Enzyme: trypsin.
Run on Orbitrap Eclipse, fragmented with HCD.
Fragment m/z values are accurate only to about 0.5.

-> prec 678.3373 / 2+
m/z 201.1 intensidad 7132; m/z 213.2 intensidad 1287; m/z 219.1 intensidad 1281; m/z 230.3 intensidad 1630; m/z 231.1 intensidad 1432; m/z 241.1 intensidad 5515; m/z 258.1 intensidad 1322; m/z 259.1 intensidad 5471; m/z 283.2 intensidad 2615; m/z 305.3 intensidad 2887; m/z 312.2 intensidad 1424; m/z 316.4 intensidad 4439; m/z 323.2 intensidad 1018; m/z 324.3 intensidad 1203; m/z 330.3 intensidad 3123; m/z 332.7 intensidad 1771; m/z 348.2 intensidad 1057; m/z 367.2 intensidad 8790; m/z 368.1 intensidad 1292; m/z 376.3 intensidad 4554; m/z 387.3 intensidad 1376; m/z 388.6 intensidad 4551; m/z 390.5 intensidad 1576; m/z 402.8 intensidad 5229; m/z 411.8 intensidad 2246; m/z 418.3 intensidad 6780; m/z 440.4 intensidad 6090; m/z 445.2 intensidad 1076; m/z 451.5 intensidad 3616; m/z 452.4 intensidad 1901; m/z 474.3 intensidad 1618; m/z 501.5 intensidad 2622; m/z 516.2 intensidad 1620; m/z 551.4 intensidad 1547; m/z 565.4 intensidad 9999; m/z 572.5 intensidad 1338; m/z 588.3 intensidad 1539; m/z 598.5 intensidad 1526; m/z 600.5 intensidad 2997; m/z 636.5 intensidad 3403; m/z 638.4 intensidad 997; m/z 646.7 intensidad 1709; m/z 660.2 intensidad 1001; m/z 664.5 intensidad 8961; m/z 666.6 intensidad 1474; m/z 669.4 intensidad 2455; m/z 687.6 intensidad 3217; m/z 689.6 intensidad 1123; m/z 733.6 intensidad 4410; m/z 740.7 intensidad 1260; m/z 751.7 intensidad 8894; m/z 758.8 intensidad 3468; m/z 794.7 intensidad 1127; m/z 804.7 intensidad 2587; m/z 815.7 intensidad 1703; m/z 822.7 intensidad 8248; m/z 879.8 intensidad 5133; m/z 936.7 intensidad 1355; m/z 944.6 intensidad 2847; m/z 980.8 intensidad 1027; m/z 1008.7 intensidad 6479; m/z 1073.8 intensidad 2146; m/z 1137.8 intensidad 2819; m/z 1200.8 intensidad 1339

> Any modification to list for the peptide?
Yes: a TMTpro tag on the N-terminus and oxidation on M2.

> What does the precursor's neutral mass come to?
Neutral mass = 2 × (m/z − 1.00728) = 1354.660 Da.

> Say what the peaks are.
219.1 -> y2+, 348.2 -> y3+, 390.5 -> a1+, 418.3 -> b1+, 565.4 -> b2+, 636.5 -> a3+, 646.7 -> b3-H2O+, 664.5 -> b3+, 669.4 -> p-H2O++, 733.6 -> b4-H2O+, 751.7 -> b4+, 804.7 -> b5-H2O+, 822.7 -> b5+, 879.8 -> b6+, 1008.7 -> b7+, 1137.8 -> b8+

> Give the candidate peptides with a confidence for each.
[TMTpro]-LM[Oxidation]VSAGEEEA [0.99]

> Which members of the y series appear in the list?
y2 and y3.

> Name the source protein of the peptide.
Sphingomyelin phosphodiesterase 3 (Smpd3, Q9JJY3), residues 646 to 655.